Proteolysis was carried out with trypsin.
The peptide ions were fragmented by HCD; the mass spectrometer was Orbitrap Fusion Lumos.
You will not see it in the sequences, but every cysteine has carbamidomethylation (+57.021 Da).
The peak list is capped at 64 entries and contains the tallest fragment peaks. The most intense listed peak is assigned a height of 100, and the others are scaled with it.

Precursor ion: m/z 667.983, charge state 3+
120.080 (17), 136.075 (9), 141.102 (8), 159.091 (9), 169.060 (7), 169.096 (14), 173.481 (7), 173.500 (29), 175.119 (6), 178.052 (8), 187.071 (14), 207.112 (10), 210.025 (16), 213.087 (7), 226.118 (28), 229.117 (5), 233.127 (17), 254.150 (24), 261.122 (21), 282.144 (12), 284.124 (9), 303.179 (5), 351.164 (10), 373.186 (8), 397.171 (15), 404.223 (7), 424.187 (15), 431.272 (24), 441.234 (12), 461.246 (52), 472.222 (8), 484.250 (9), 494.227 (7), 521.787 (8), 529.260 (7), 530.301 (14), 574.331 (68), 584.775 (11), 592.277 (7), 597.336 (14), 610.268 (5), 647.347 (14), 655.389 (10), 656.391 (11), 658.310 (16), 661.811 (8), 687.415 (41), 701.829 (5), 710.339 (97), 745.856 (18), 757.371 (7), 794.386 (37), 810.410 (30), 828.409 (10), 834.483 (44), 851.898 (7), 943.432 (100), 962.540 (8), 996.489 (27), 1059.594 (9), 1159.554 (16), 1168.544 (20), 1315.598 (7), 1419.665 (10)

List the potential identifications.
EGIDPAPYYWYTDQRK
Posterior probability: 0.99

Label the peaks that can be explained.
{"imm(Y)": 136.075, "imm(W)": 159.091, "b2-H2O": 169.060, "b2": 187.071, "b3-H2O": 282.144, "int(DPA)": 284.124, "b4-H2O": 397.171, "int(PYY)": 424.187, "y3": 431.272, "b5-H2O": 494.227, "int(PAPYY)": 592.277, "int(PYYW)": 610.268, "y5": 647.347, "y9++": 661.811, "y10-NH3++": 701.829, "y10++": 710.339, "y11++": 745.856, "y12++": 794.386, "y6": 810.410, "y13++": 851.898, "y7": 996.489, "y8": 1159.554, "y10": 1419.665}
Probably mixed in: RPTEICADPQFIIGGATR/3 at m/z 668.01, with y1 175.119, y4 404.223, y5 461.246, b4 484.250, y6 574.331, b5 597.336, y7 687.415, b7 828.409, y8 834.483, b8 943.432, y9 962.540, y10 1059.594, b10 1168.544